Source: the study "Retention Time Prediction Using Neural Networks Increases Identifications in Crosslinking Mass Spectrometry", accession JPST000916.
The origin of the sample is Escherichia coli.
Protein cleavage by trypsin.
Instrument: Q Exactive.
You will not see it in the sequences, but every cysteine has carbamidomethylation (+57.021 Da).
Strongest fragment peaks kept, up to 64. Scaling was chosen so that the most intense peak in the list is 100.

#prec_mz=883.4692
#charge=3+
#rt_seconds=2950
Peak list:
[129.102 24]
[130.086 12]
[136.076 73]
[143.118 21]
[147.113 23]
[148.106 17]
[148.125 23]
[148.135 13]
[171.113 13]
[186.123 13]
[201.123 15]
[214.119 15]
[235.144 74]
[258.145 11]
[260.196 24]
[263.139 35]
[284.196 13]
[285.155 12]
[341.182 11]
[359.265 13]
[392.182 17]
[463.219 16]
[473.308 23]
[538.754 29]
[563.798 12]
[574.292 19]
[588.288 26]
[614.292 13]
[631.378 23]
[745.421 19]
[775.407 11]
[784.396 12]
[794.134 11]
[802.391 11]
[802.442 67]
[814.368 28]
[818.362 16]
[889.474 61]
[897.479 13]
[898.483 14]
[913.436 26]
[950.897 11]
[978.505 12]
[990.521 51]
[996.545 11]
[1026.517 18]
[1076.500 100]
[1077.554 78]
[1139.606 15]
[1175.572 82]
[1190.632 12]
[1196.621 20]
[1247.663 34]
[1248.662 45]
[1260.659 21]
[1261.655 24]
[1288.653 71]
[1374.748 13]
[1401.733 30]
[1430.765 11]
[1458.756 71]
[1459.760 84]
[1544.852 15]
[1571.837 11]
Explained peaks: y1 (147.113), y2 (260.196), y3 (359.265), y4 (473.308), y6 (631.378), y7 (745.421), y8 (802.442), y9 (889.474), y10 (990.521), y11 (1077.554), y12 (1190.632), y13 (1247.663), b2 (263.139), b3 (392.182), b4 (463.219), b7 (775.407), b10 (1076.500), b10++ (538.754), b11 (1175.572), b11++ (588.288), b12 (1288.653), b13 (1401.733), b14 (1458.756), b15 (1571.837), y1-H2O (129.102), y1-NH3 (130.086), a2 (235.144), a12 (1260.659), a14 (1430.765), internal AV-CO (143.118), internal AV (171.113), internal NV-CO (186.123), internal IS (201.123), internal NV (214.119), internal GIS (258.145), internal LLG (284.196), internal ANV (285.155), imm Y (136.076), y13 13C (1248.662), a12 13C (1261.655), b14 13C (1459.760)
Possible peptides:
  YVEAVGREGDVLLGISTSGNSANVIK, firm, 99%
Theoretical neutral mass: 2647.3817 Da
Matched intensity: 80%
Bond coverage: 19 of 25
Taxon: Escherichia coli
Measured neutral mass: 2647.386 Da
Order not fixed by the main ion series: Y1-V2, V5-R7, E8-D10, S21-A22